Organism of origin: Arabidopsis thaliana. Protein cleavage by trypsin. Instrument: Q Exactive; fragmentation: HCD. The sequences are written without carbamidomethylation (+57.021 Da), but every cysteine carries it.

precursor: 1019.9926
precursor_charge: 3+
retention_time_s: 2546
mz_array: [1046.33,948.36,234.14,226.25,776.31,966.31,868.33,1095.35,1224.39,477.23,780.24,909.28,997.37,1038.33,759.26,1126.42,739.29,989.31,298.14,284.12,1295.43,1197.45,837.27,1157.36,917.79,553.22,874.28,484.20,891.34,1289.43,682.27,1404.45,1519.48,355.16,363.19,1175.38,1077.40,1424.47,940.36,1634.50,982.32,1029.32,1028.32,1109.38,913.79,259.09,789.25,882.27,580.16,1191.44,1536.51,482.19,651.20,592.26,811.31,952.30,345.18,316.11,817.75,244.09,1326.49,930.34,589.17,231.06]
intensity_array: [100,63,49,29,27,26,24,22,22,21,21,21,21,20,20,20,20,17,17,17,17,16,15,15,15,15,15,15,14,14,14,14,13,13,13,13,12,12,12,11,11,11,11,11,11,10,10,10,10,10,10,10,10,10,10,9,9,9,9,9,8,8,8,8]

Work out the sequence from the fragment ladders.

Taking the precursor at m/z 1019.9926 with its charge of 3+, we get a neutral mass of 3056.956 Da.

y series, C-terminal residue first, counted from water plus a proton (19.018):
y2 234.14: +215.12 = a gap that could be K + S
y3 363.19: +129.05 = E
y4 477.23: +114.04 = N
y5 592.26: +115.03 = D
y6 759.26: +167.00 = S(+79.97)
y7 874.28: +115.02 = D
y8 989.31: +115.03 = D
y9 1046.33: +57.02 = G
y10 1175.38: +129.05 = E
y11 1289.43: +114.05 = N
y12 1404.45: +115.02 = D
y13 1519.48: +115.03 = D
y14 1634.50: +115.02 = D
From the final y ion to the whole peptide (MH+): 1423.46 = a gap, not read here

Take a proton (1.007) as the start and read the b series from the N-terminus:
b(n) 284.12: +283.11 = a gap that could be P + W
b(n) 355.16: +71.04 = A
b(n) 484.20: +129.04 = E
b(n) 651.20: +167.00 = S(+79.97)
b(n) 837.27: +186.07 = a gap that could be W, or A + D, or E + G
b(n) 966.31: +129.04 = E
b(n) 1095.35: +129.04 = E
b(n) 1224.39: +129.04 = E
b(n) 1295.43: +71.04 = A
b(n) 1424.47: +129.04 = E

Reading, N- to C-terminus: [gap 283.11]AES(ph)[gap 186.07]EEEAEDDDNEGDDS(ph)DNE[gap 215.12] (unresolved stretches are given as masses).

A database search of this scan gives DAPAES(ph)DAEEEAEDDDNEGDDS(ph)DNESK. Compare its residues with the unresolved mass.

- DAP: calculated 283.117, observed 283.11
- DA: calculated 186.064, observed 186.07
- SK: calculated 215.127, observed 215.12
The whole peptide comes to 3056.957 Da, against 3056.956 measured.

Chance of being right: 0.99
What each peak is: DD internal (231.06) | y2 (234.14) | NE internal (244.09) | EE internal (259.09) | b3 (284.12) | PAE internal (298.14) | DAE internal (316.11) | y3-H2O (345.18) | b4 (355.16) | y3 (363.19) | y4 (477.23) | b5 (484.20) | b6-H3PO4 (553.22) | PAES(ph)D internal (580.16) | y5 (592.26) | b6 (651.20) | b8-H3PO4 (739.29) | y6 (759.26) | y7-H3PO4 (776.31) | y14(2+) (817.75) | b8 (837.27) | b9-H3PO4 (868.33) | y7 (874.28) | y15(2+) (882.27) | y8-H3PO4 (891.34) | y16-NH3(2+) (909.28) | y16(2+) (917.79) | y9-H3PO4 (948.36) | b9 (966.31) | y17(2+) (982.32) | y8 (989.31) | b10-H3PO4 (997.37) | y9-H2O (1028.32) | y9-H2O+i (1029.32) | y18-NH3(2+) (1038.33) | y9 (1046.33) | y10-H3PO4 (1077.40) | b10 (1095.35) | b11-H3PO4 (1126.42) | y10-H2O (1157.36) | y10 (1175.38) | y11-H3PO4 (1191.44) | b12-H3PO4 (1197.45) | b11 (1224.39) | y11 (1289.43) | b12 (1295.43) | b13-H3PO4 (1326.49) | y12 (1404.45) | b13 (1424.47) | y13 (1519.48) | y14-H3PO4 (1536.51) | y14 (1634.50)